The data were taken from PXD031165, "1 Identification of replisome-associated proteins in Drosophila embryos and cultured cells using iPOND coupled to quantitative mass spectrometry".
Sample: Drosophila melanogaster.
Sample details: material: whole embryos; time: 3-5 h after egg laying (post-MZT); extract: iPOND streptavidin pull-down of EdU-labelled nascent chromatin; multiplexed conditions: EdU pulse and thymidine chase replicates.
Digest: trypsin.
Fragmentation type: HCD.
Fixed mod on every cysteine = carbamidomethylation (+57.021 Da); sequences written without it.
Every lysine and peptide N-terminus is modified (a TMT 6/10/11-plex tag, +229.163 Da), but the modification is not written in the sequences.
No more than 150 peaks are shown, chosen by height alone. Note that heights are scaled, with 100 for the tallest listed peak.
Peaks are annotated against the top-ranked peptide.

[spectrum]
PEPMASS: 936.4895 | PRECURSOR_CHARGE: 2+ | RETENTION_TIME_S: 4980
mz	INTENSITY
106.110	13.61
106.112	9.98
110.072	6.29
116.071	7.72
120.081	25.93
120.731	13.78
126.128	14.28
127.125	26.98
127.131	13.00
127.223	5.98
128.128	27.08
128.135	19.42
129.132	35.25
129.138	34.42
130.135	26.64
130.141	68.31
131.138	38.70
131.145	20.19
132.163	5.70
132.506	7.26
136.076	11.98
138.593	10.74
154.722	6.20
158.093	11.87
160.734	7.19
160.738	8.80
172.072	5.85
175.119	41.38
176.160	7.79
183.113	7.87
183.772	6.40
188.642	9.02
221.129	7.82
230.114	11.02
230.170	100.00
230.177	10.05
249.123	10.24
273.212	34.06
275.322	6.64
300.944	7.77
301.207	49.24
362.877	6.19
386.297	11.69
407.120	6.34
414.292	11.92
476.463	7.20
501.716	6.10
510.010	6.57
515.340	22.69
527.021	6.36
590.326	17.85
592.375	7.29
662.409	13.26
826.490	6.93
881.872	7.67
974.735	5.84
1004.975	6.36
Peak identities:
120.081: imm F
126.128: tag reporter
127.125: tag reporter
127.131: tag reporter
128.128: tag reporter
128.135: tag reporter
129.132: tag reporter
129.138: tag reporter
130.135: tag reporter
130.141: tag reporter
131.138: tag reporter
131.145: tag reporter
158.093: y1-NH3
175.119: y1
230.170: cleaved tag
273.212: a1
301.207: b1
386.297: a2
414.292: b2
515.340: b3
590.326: y5
662.409: b4
Sequence: AITFFTQEDTSNLR
Probability correct: 90%
PTMs: only the fixed ones
Calculated monoisotopic mass: 1870.9628 Da
Error: +0.9 ppm
Bond coverage: 6 of 13
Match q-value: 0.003
Neutral mass: 1870.964 Da
Stretches of unproven order: F5-D9, T10-L13